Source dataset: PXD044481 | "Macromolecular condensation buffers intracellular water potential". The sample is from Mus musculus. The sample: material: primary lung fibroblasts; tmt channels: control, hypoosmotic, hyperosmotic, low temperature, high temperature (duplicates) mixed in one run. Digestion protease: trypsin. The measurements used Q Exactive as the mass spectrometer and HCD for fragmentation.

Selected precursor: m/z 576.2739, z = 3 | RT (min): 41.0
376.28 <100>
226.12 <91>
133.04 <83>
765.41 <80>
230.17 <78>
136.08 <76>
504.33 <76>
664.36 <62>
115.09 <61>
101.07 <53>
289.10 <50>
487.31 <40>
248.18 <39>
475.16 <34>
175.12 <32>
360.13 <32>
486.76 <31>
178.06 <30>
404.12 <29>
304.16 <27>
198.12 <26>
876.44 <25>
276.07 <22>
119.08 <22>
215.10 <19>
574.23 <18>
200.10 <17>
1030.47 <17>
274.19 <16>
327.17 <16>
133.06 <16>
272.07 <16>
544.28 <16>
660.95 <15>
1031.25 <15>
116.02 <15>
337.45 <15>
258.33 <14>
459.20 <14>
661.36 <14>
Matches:
- VDC(cam)QAYPQTC(cam)QK(tmt) (prob. 99%)
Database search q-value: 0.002
Neutral mass: 1725.800 Da
Order not fixed by the main ion series: V1-D2, C3-A5, Y6-Q8
Identified fragments:
* 101.07 = immonium Q
* 133.04 = immonium C(cam)
* 136.08 = immonium Y
* 215.10 = b(2)
* 230.17 = cleaved tag
* 327.17 = internal PQT
* 360.13 = internal C(cam)QA
* 376.28 = y(1)
* 404.12 = internal DC(cam)Q
* 475.16 = internal DC(cam)QA
* 486.76 = y(6)-H2O²⁺
* 487.31 = y(2)-NH3
* 504.33 = y(2)
* 574.23 = b(5)
* 664.36 = y(3)
* 765.41 = y(4)
* 876.44 = y(5)-NH3